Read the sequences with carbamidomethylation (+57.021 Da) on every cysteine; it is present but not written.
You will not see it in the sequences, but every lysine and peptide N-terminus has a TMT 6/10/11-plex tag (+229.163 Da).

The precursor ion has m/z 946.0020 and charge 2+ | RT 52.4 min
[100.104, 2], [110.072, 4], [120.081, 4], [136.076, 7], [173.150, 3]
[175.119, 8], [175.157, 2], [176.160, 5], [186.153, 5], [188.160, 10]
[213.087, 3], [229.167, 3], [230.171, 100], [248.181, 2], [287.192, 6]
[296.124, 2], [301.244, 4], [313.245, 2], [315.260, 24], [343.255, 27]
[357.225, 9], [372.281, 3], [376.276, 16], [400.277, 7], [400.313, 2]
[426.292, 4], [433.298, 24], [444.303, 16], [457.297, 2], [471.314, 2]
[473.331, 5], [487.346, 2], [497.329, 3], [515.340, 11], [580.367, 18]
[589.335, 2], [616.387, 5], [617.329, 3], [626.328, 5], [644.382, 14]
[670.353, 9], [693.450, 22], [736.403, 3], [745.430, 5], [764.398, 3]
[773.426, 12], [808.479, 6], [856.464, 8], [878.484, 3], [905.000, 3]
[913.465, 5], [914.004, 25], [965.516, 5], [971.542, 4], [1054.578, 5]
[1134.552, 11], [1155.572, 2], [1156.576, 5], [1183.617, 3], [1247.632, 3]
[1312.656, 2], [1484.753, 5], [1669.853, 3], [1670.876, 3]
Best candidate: ITAEEM(ox)YDIFGK (confidence 99%)
PTMs: oxidation on M6
Elemental formula: C80[13C]8H137N15[15N]2O26S
Mass error: +2.3 ppm
Cleavages seen: 11 of 11
Protein: Splicing factor 3B subunit 6 (Sf3b6, P59708)
Location: 30-41
Measured neutral mass: 1889.989 Da
Order not fixed by the main ion series: none
Fragment annotation:
120.081,immonium F
136.076,immonium Y
230.171,cleaved tag
315.260,a1
343.255,b1
376.276,y1
426.292,b2-H2O
433.298,y2
444.303,b2
487.346,a3
497.329,b3-H2O
515.340,b3
580.367,y3
616.387,a4
644.382,b4
693.450,y4
745.430,a5
773.426,b5
808.479,y5
856.464,b6-CH4SO
914.004,precursor-CH4SO^2
971.542,y6
1054.578,y7-CH4SO
1134.552,b8-CH4SO
1183.617,y8-CH4SO
1247.632,b9-CH4SO
1312.656,y9-CH4SO
1484.753,y11-CH4SO

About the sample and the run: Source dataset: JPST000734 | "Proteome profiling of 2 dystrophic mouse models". Origin (species): Mus musculus. The peptides come from proteins digested with trypsin. Acquisition details: instrument Q Exactive, fragmentation HCD.